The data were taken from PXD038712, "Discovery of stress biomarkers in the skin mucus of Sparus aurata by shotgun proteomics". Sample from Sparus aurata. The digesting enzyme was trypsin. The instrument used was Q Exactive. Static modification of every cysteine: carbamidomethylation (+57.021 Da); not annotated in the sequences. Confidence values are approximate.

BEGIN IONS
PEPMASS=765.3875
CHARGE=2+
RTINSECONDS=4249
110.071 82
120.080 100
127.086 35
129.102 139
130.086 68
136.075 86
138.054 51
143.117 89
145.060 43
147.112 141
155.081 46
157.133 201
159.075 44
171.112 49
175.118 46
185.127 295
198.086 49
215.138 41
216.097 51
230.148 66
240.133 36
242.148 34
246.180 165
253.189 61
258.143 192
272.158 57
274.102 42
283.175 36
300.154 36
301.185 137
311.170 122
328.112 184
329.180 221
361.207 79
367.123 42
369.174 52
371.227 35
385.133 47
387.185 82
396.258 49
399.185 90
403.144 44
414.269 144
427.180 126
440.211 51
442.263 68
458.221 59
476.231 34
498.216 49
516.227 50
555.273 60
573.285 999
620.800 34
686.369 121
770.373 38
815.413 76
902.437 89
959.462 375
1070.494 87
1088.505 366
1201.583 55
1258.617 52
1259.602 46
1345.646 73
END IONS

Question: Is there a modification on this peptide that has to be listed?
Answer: No, none to report.

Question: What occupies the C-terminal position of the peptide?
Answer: K, lysine.

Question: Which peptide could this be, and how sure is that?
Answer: LASGIEGSEIPDDVK
Match confidence: very high, 99%

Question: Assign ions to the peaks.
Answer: y(1) 147.112 | y(2) 246.180 | y(3) 361.207 | y(4) 476.231 | y(5) 573.285 | y(6) 686.369 | y(7) 815.413 | y(8) 902.437 | y(9) 959.462 | y(10) 1088.505 | y(11) 1201.583 | y(12) 1258.617 | y(13) 1345.646 | b(2) 185.127 | b(3) 272.158 | b(4) 329.180 | b(5) 442.263 | y(1)-H2O 129.102 | y(1)-NH3 130.086 | y(4)-H2O 458.221 | y(5)-H2O 555.273 | y(10)-H2O 1070.494 | y(12)-H2O++ 620.800 | b(4)-H2O 311.170 | a(2) 157.133 | a(4) 301.185 | a(5) 414.269 | int(GI-CO) 143.117 | int(SG) 145.060 | int(AS) 159.075 | int(GI) 171.112 | int(ASG-H2O) 198.086 | int(ASG) 216.097 | int(SGI-H2O) 240.133 | int(SGI) 258.143 | int(EGS) 274.102 | int(GIE) 300.154 | int(PDD) 328.112 | int(SGIE) 387.185 | int(EGSE) 403.144 | int(PDDV) 427.180

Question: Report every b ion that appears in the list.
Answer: b2, b3, b4 and b5.

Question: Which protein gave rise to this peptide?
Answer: Serine/threonine-protein kinase OSR1 (LOC115570174, A0A671XS61), residues 568 to 582.

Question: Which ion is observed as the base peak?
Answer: It is y(5) at m/z 573.285: the last 5 residues (PDDVK), charge 1+.

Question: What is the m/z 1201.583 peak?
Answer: m/z: 1201.583 | Ion: y(11) | Description: the last 11 residues (IEGSEIPDDVK), charge 1+